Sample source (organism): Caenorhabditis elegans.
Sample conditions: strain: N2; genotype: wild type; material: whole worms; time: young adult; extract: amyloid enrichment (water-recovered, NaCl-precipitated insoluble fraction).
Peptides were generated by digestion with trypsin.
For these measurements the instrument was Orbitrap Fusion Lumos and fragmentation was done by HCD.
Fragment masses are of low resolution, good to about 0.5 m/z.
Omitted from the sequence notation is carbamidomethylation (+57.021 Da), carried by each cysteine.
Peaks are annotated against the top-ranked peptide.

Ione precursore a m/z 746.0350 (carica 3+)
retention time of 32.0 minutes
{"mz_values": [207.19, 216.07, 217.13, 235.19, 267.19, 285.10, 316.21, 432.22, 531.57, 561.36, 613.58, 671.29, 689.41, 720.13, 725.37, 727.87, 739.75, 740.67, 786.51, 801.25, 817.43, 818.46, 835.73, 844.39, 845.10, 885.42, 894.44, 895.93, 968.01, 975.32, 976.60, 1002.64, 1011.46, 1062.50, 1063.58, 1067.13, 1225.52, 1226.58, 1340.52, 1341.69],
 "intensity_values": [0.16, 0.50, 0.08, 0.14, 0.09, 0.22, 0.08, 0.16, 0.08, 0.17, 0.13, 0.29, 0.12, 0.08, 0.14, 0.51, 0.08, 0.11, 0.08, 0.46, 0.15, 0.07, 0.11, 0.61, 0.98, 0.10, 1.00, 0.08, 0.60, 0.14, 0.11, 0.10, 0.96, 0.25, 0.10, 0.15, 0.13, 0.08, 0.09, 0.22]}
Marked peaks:
| m/z | ion |
|---|---|
| 894.44 | y16++ |
| 1011.46 | b9 |
| 844.39 | y15++ |
| 216.07 | b2 |
| 801.25 | y14++ |
| 671.29 | y6-H2O or y12++ |
| 1062.50 | y10 |
| 285.10 | b3-H2O |
| 561.36 | y5 |
| 432.22 | b4-H2O |
| 817.43 | y7 |
| 975.32 | y9 |
| 1225.52 | y11 |
| 613.58 | y11++ |
| 689.41 | y6 |
| 1063.58 | y10 iso1 |
| 1340.52 | y12 |
| 1226.58 | y11 iso1 |
| 531.57 | y10++ |
| 818.46 | y7 iso1 |
ID: NTSFVSFLDYSSAKQGELSR
Posterior probability: 0.99
PTMs: none; Elemental formula: C98H150N26O34; Theoretical neutral mass: 2235.0808 Da; Error: +1.1 ppm; Share of listed intensity explained: 59%; Bond coverage: 11 of 19; Source protein: Aggrecan core protein (CELE_T23E7.2, H2KZS2); Position in protein: 748-767; Neutral mass: 2235.083 Da; Residues whose order the peaks leave open: N1-T2, S3-F4, F7-L8, S12-A13, G16-R20